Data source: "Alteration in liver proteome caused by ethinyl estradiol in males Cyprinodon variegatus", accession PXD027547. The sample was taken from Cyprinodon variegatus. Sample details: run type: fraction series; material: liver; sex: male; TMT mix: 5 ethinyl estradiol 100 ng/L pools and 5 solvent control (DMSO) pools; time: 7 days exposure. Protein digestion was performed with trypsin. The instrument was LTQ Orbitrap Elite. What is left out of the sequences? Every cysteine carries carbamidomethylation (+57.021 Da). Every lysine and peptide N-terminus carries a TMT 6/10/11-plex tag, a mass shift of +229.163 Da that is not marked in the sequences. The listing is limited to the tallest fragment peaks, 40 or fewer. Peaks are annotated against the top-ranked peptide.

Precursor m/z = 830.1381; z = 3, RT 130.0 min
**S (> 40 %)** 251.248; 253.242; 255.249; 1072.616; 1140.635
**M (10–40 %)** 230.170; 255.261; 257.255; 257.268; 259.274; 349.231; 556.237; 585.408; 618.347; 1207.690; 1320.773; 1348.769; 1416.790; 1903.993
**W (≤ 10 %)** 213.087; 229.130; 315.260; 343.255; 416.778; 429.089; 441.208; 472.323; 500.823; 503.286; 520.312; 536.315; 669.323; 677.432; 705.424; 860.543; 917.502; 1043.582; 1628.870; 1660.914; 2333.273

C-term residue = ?
Arginine (R).

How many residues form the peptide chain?
The peptide is 17 residues long.

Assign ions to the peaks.
472.323: y4; 585.408: y5 +I; 1043.582: y9; 1140.635: y10 +P; 1416.790: y12 +YL; 1628.870: y14 +PD; 343.255: b1 +L; 503.286: b2 +C; 860.543: b3 +K; 1072.616: b5 +PD; 618.347: b6++ +Y; 1348.769: b7 +L; 1660.914: b10 +PSQ; 1903.993: b12 +QD; 229.130: y2-NH3; 315.260: a1; 1320.773: a7; 213.087: int. PD; 441.208: int. PSQQ; 556.237: int. PSQQD; 669.323: int. PSQQDI; 230.170: tag ion

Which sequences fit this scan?
LCKPDYLPSQQDILLAR - 99%

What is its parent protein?
Guanine nucleotide binding protein (G protein), alpha 13b (A0A3Q2CQH1), residues 220 to 236.

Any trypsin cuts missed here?
No.